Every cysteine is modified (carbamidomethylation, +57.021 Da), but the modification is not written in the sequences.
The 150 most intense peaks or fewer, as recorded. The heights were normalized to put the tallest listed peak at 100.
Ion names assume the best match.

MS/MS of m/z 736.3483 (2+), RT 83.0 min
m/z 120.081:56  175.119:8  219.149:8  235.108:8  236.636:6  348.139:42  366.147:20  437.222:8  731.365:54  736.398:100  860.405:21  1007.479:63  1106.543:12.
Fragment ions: 175.119 (y1 +R); 731.365 (y7); 860.405 (y8 +E); 1007.479 (y9 +F); 1106.543 (y10 +V); 366.147 (b3 +MSF); 348.139 (b3-H2O); 235.108 (internal SF); 120.081 (imm F)
Possible peptides:
* MSFVFEPTAEGTR (very likely, 90%)
Modifications: none
Formula: C65H98N16O21S
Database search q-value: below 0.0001

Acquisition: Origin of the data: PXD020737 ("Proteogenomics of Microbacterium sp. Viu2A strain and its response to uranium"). organism=Microbacterium sp. The digest was prepared with trypsin. Measurements were performed with Q Exactive HF as the instrument.